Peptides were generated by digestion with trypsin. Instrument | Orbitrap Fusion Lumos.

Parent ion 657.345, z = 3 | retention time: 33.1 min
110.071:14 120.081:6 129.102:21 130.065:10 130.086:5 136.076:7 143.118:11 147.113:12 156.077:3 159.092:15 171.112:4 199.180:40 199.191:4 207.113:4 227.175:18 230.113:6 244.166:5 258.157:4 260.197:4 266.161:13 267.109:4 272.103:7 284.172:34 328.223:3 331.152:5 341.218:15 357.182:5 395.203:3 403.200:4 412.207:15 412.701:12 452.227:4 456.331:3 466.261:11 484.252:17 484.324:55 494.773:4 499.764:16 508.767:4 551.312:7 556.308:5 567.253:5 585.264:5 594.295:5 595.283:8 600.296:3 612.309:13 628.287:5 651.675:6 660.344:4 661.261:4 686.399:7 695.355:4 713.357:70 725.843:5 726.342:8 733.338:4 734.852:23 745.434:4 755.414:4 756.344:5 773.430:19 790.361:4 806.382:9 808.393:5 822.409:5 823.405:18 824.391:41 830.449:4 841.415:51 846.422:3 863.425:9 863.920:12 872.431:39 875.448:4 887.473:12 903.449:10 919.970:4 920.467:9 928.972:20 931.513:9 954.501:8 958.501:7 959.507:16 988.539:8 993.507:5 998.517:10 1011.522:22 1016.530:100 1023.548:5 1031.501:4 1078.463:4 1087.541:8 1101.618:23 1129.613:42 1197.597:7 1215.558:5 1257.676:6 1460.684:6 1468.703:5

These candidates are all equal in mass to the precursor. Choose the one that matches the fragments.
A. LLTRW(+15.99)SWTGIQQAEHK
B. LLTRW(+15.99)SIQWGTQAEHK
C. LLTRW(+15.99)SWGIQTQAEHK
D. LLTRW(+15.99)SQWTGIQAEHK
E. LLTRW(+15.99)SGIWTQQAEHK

Option C, LLTRW(+15.99)SWGIQTQAEHK. The number of matched b and y ions is 15 for A, 16 for B, 23 for C, 13 for D and 16 for E.

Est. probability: 0.90
Annotated peaks:
ion	m/z
y1	147.11
y2	284.17
y3²⁺	207.11
y4	484.25
y5	612.31
y6	713.36
y6²⁺	357.18
y7	841.42
y8	954.50
y9	1011.52
y10	1197.60
y14²⁺	872.43
y15²⁺	928.97
b2	227.18
b3	328.22
b4	484.32
b5	686.40
b6	773.43
b7	959.51
b8	1016.53
b8²⁺	508.77
b9	1129.61
b10	1257.68
y1-H2O	129.10
y1-NH3	130.09
y2-H2O	266.16
y3-H2O	395.20
y5-H2O	594.30
y5-NH3	595.28
y7-H2O	823.41
y7-NH3	824.39
y7-H2O²⁺	412.21
y7-NH3²⁺	412.70
y9-H2O	993.51
y12-H2O	1468.70
y12-H2O²⁺	734.85
y14-H2O²⁺	863.43
y14-NH3²⁺	863.92
y15-H2O²⁺	919.97
y15-NH3²⁺	920.47
b6-H2O	755.41
b8-H2O	998.52
b8-H2O²⁺	499.76
b9-H2O²⁺	556.31
b15-H2O²⁺	903.45
a2	199.18
a4	456.33
a6	745.43
a7	931.51
a8	988.54
a9	1101.62
prec-NH3³⁺	651.68
int(GI-CO)	143.12
int(GI)	171.11
int(QT)	230.11
int(TR)	258.16
int(EH)	267.11
Imm-H	110.07
Imm-W	159.09